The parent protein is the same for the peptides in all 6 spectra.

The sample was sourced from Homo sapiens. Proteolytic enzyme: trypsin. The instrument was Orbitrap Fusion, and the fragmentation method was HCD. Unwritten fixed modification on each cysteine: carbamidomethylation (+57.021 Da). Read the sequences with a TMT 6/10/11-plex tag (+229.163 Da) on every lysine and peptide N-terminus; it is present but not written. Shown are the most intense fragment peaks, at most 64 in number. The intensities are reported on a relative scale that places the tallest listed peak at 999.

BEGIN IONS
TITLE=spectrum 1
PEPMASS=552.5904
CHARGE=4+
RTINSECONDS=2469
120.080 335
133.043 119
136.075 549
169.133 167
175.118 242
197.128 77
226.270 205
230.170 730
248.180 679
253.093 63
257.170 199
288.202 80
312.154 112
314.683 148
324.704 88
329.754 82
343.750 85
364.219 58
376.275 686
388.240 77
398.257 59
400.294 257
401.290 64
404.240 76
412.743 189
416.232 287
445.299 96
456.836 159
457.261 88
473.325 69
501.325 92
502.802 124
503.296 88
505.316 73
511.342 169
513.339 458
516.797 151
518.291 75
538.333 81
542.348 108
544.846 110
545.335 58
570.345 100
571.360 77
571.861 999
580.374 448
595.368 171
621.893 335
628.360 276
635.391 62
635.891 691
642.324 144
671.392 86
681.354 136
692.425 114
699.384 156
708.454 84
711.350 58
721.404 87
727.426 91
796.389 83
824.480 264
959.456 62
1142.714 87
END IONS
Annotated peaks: {"376.275": "y(1)", "513.339": "y(2)", "257.170": "y(2)^2", "628.360": "y(3)", "314.683": "y(3)^2", "727.426": "y(4)", "364.219": "y(4)^2", "824.480": "y(5)", "412.743": "y(5)^2", "343.750": "b(2)^2", "400.294": "b(3)^2", "456.836": "b(4)^2", "1142.714": "b(6)", "571.861": "b(6)^2", "635.891": "b(7)^2", "692.425": "b(8)^2", "312.154": "PVD internal", "230.170": "whole tag"}
Rank 1: KVIIDDQLPVDHK [99%]

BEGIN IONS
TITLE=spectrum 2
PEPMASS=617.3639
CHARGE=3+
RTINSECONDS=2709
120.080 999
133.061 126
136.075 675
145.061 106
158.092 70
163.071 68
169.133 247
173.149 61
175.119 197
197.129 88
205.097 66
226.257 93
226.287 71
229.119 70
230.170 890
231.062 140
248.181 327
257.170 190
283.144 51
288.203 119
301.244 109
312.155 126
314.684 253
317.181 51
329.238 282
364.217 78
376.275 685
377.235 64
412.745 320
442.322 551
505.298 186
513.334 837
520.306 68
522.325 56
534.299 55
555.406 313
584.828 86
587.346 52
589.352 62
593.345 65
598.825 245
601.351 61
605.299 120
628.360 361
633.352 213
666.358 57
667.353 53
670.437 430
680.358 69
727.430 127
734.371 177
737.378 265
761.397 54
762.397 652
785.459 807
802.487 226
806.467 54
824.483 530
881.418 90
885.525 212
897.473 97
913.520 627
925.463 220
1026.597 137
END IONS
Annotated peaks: {"376.275": "y(1)", "513.334": "y(2)", "257.170": "y(2)^2", "628.360": "y(3)", "314.684": "y(3)^2", "727.430": "y(4)", "364.217": "y(4)^2", "824.483": "y(5)", "412.745": "y(5)^2", "329.238": "b(1)", "442.322": "b(2)", "555.406": "b(3)", "670.437": "b(4)", "785.459": "b(5)", "913.520": "b(6)", "1026.597": "b(7)", "806.467": "y(5)-H2O", "301.244": "a(1)", "885.525": "a(6)", "169.133": "PV-CO internal", "197.129": "PV internal", "229.119": "ID internal", "231.062": "DD internal", "312.155": "PVD internal", "230.170": "whole tag"}
Rank 1: VIIDDQLPVDHK [99%]

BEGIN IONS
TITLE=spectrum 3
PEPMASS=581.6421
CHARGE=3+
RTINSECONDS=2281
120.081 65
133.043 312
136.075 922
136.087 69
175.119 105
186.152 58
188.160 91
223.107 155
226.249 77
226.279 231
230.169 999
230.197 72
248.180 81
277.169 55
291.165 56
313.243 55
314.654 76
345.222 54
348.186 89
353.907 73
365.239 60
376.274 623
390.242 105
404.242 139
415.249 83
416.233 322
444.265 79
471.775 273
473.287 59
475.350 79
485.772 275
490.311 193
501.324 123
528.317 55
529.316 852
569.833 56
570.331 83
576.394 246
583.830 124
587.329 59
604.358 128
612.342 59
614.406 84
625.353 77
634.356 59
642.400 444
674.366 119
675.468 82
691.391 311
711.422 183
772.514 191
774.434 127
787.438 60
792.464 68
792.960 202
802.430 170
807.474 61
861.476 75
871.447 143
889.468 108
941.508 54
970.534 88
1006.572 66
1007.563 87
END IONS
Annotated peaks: {"376.274": "y(1)", "490.311": "y(2)", "604.358": "y(3)", "691.391": "y(4)", "416.233": "b(2)", "529.316": "b(3)", "642.400": "b(4)", "802.430": "b(5)", "889.468": "b(6)", "473.287": "y(2)-NH3", "587.329": "y(3)-NH3", "674.366": "y(4)-NH3", "871.447": "b(6)-H2O", "501.324": "a(3)", "614.406": "a(4)", "774.434": "a(5)", "133.043": "imm(C(cam))", "136.075": "imm(Y)", "230.169": "whole tag"}
Rank 1: GELLCSYSNNK [99%]

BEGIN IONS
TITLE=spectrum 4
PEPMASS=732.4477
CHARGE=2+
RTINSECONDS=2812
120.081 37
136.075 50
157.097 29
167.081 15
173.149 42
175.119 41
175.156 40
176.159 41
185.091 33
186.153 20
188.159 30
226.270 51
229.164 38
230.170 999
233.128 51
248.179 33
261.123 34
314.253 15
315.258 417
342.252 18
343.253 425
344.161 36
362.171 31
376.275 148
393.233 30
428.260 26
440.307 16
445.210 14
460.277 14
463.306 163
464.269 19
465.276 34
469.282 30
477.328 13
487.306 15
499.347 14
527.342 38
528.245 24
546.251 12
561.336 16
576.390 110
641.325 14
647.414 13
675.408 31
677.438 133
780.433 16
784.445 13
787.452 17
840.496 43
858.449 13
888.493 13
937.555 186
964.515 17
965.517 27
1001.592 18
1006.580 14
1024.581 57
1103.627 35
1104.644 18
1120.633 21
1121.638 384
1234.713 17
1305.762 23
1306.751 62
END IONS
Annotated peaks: {"376.275": "y(1)", "463.306": "y(2)", "576.390": "y(3)", "677.438": "y(4)", "840.496": "y(5)", "937.555": "y(6)", "469.282": "y(6)^2", "1024.581": "y(7)", "1121.638": "y(8)", "343.253": "b(1)", "440.307": "b(2)", "527.342": "b(3)", "787.452": "b(5)", "888.493": "b(6)", "1001.592": "b(7)", "460.277": "y(6)-H2O^2", "1006.580": "y(7)-H2O", "1103.627": "y(8)-H2O", "315.258": "a(1)", "499.347": "a(3)", "157.097": "PS-CO internal", "167.081": "PS-H2O internal", "185.091": "PS internal", "233.128": "PY-CO internal", "261.123": "PY internal", "344.161": "PYT-H2O internal", "362.171": "PYT internal", "445.210": "PSPY internal", "546.251": "PSPYT internal", "136.075": "imm(Y)", "230.170": "whole tag"}
Rank 1: IPSPYTLSK [99%]

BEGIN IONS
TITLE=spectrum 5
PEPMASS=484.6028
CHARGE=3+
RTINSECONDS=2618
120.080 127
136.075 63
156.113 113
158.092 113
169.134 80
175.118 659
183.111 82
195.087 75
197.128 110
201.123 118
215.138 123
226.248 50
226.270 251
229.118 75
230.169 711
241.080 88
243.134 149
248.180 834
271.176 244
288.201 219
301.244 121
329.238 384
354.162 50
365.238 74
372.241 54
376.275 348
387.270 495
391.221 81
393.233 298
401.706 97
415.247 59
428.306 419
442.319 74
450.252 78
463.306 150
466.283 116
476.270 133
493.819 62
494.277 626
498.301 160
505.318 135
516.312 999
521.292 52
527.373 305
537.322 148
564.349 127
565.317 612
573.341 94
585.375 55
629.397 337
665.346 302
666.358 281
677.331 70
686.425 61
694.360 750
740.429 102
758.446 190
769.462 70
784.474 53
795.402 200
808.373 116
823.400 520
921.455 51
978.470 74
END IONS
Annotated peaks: {"175.118": "y(1)", "288.201": "y(2)", "387.270": "y(3)", "516.312": "y(4)", "629.397": "y(5)", "393.233": "b(1)", "494.277": "b(2)", "565.317": "b(3)", "694.360": "b(4)", "823.400": "b(5)", "158.092": "y(1)-NH3", "271.176": "y(2)-NH3", "498.301": "y(4)-H2O", "740.429": "y(6)-H2O", "476.270": "b(2)-H2O", "365.238": "a(1)", "466.283": "a(2)", "537.322": "a(3)", "795.402": "a(5)", "201.123": "EV-CO internal", "215.138": "EI-CO internal", "229.118": "EV internal", "243.134": "EI internal", "136.075": "imm(Y)", "230.169": "whole tag"}
Rank 1: YTAEEIEVLR [99%]

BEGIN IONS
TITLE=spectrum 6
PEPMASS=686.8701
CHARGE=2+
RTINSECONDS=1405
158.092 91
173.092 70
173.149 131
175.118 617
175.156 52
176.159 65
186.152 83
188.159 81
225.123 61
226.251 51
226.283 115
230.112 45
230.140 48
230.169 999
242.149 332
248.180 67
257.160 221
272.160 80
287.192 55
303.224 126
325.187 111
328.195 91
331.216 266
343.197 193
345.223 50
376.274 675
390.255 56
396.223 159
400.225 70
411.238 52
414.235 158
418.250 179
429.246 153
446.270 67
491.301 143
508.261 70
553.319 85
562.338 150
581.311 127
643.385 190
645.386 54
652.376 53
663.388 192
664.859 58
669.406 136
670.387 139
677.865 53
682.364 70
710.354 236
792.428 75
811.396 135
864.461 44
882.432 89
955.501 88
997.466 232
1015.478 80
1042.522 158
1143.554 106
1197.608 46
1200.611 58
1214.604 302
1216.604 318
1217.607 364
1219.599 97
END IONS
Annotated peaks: {"376.274": "y(1)", "491.301": "y(2)", "562.338": "y(3)", "663.388": "y(4)", "792.428": "y(5)", "1042.522": "y(7)", "331.216": "b(1)", "418.250": "b(2)", "581.311": "b(3)", "710.354": "b(4)", "811.396": "b(5)", "882.432": "b(6)", "997.466": "b(7)", "303.224": "a(1)", "390.255": "a(2)", "553.319": "a(3)", "677.865": "precursor-H2O^2", "230.169": "whole tag"}
Rank 1: TSYETADK [99%]

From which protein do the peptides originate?
Calpain-7 (CAPN7, Q9Y6W3).

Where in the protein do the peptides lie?
TSYETADK (123-130), YTAEEIEVLR (204-213), KVIIDDQLPVDHK (344-356), VIIDDQLPVDHK (345-356), GELLCSYSNNK (357-367), IPSPYTLSK (682-690).

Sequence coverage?
6% of the protein: 51 of 813 residues.